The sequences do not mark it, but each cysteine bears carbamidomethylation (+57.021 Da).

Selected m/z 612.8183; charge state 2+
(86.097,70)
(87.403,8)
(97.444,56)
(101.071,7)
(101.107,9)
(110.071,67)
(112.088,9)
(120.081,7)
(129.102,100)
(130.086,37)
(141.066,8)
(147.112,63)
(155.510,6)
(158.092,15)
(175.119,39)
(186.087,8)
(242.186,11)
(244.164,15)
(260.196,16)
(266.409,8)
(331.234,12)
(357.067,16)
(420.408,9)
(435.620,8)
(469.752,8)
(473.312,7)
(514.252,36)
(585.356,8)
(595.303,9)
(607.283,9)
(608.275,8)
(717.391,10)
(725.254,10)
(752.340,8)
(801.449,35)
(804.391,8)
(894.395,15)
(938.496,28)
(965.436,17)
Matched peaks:
147.112 y1
260.196 y2
331.234 y3
473.312 y5
801.449 y8
938.496 y9
469.752 y9(2+)
186.087 b2
752.340 b7
894.395 b9
965.436 b10
129.102 y1-H2O
130.086 y1-NH3
242.186 y2-H2O
158.092 a2
86.097 immonium L/I
101.071 immonium Q
101.107 immonium K
110.071 immonium H
Ranked matches:
1. NATHEQAAAALK: very high
PTMs: none
Monoisotopic mass: 1223.6258 Da
Cleavages seen: 7 of 11
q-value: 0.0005
Protein match: Disks large homolog 3 (Dlg3, P70175)
Neutral mass: 1223.622 Da
Residues the ladder does not order: N1-A2, E5-A7

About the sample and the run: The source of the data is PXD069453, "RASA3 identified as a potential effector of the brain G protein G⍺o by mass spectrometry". Source species: Mus musculus. Sample details: material: whole brain lysate immunoprecipitate; treatment: anti-Gαo IP, GTPγS; dose: 100 µM nucleotide; extract: gel plug in-gel tryptic digest. Enzymatic digestion was performed using trypsin. Instrument = Q Exactive Plus; fragmentation = HCD.